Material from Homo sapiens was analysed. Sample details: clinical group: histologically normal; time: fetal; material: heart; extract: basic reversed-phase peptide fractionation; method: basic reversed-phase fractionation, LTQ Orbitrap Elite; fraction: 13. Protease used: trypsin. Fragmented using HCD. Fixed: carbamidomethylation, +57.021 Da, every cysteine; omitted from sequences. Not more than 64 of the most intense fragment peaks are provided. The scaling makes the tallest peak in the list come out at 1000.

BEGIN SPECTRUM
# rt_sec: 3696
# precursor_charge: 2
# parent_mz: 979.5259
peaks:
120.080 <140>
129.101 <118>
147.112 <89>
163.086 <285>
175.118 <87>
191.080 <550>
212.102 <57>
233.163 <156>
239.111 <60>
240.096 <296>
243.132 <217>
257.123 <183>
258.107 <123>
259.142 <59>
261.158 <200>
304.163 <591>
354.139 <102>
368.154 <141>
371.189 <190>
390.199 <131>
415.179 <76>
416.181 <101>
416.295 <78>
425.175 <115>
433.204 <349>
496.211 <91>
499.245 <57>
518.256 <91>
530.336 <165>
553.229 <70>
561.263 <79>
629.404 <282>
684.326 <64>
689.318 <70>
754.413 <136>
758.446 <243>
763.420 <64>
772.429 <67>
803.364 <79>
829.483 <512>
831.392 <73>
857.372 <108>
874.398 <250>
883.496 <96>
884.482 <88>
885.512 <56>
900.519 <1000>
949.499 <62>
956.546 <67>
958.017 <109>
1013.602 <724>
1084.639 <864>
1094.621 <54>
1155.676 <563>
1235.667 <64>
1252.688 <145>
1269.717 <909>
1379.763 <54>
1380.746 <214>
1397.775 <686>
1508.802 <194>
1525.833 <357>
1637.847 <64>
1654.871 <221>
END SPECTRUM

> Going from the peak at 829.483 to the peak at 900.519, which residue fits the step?
The distance between the peaks is 71.036, which fits the residue mass of alanine (A), 71.037.

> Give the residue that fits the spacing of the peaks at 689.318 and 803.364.
Subtraction gives 114.046, which matches the residue mass of asparagine (N) (114.043).

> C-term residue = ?
Lysine [K].

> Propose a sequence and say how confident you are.
  [+43.0058]-FLEQQNAALAAEVNRLK (confidence 0.99)

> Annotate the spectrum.
900.52 [y8+], 1269.72 [y12+], 1084.64 [y10+], 1013.60 [y9+], 1397.78 [y13+], 304.16 [b2+], 1155.68 [y11+], 191.08 [b1+], 829.48 [y7+], 1525.83 [y14+], 433.20 [b3+], 240.10 [internal EQ-H2O], 163.09 [a1+], 629.40 [y5+], 874.40 [b7+], 758.45 [y6+], 1654.87 [y15+], 243.13 [internal LE], 1380.75 [y13-NH3+], 1508.80 [y14-NH3+], 371.19 [internal LEQ], 257.12 [internal QQ], 530.34 [y4+], 1252.69 [y12-NH3+], 120.08 [imm(F)], 754.41 [y14-H2O++], 258.11 [internal EQ], 129.10 [y1-H2O+], 857.37 [b7-NH3+], 883.50 [y8-NH3+], 147.11 [y1+], 884.48 [y16++], 803.36 [b6+], 561.26 [b4+], 416.30 [y3+], 689.32 [b5+], 1637.85 [y15-NH3+], 763.42 [y14++], 499.25 [internal LEQQ], 1379.76 [y13-H2O+]

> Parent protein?
Desmin (DES, P17661), residues 128 to 144.

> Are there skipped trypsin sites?
1: after R15.

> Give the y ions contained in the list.
y1, y3, y4, y5, y6, y7, y8, y9, y10, y11, y12, y13, y14, y15 and y16.